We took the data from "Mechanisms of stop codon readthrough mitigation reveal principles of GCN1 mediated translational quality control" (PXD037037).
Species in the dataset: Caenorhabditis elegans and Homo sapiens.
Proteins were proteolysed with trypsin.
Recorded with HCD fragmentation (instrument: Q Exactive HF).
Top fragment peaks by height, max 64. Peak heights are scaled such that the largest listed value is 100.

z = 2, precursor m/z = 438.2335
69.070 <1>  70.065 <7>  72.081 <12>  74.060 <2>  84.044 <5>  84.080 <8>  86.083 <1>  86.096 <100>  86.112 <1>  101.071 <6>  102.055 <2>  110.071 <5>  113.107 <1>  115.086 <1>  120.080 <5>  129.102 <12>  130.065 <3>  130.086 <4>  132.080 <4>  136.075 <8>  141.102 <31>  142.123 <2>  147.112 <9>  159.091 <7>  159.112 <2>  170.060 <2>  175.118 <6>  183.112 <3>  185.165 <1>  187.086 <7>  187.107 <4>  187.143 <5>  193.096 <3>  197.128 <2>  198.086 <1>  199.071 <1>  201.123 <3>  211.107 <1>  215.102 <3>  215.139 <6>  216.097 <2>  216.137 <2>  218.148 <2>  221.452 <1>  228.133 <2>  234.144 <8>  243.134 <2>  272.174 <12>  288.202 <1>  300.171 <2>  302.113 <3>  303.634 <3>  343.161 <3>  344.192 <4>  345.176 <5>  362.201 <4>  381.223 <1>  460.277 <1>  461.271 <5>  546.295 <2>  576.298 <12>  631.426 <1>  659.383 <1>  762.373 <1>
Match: LWDVQSK
ID confidence: near certain
Formula: C40H62N10O12
Calculated mass: 874.4549 Da
Mass error: -2.8 ppm
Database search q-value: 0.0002
Order not fixed by the main ion series: none
Marked peaks:
  72.08 immonium V
  84.04 immonium Q-NH3
  84.08 immonium K-NH3
  86.10 immonium L/I
  101.07 immonium Q
  129.10 y1-H2O
  130.09 y1-NH3
  147.11 y1
  159.09 immonium W
  187.11 internal-DV-CO
  198.09 internal-QS-H2O
  215.10 internal-DV
  216.10 internal-QS
  228.13 internal-VQ
  234.14 y2
  272.17 a2
  300.17 b2
  302.11 internal-WD
  343.16 internal-DVQ
  344.19 y3-H2O
  345.18 y3-NH3
  362.20 y3
  461.27 y4
  576.30 y5
  762.37 y6